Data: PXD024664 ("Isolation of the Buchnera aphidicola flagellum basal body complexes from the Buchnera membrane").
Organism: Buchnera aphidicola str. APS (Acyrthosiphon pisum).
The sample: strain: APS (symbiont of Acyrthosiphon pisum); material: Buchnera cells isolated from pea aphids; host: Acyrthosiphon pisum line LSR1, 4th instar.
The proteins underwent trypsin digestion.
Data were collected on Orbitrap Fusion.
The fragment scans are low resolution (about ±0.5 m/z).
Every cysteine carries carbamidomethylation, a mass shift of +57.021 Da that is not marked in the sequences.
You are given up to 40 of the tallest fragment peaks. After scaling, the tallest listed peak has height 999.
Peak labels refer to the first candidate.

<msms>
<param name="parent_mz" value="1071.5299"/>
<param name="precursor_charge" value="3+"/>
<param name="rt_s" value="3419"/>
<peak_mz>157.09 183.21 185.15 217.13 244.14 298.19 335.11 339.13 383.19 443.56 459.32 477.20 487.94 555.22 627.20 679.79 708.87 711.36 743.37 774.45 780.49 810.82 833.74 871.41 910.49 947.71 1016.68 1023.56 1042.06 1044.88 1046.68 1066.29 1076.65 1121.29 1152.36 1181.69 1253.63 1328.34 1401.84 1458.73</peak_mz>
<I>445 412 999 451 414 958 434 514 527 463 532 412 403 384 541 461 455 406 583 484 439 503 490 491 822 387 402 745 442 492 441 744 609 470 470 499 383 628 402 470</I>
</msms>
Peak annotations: 910.49 (y8); 1023.56 (y9); 1181.69 (y11); 1076.65 (y19²⁺); 1328.34 (y24²⁺); 1401.84 (y25²⁺); 185.15 (b2); 298.19 (b3); 1016.68 (b18²⁺); 1152.36 (b21²⁺); 157.09 (a2)
Proposed peptide: SPIIFSSEISHMFFSHLASAISGDNVYQK 90%
PTMs: none
Chemical formula: C146H218N36O44S
Monoisotopic mass: 3211.5648 Da
Error: +0.9 ppm
Share of listed intensity explained: 34%
Bond coverage: 8 of 28
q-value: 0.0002
Source protein: Metalloprotease PmbA homolog (pmbA, P57191)
Protein positions: 240-268
Stretches of unproven order: S1-P2, S6-S10, H11-A18, S19-A20, S22-K29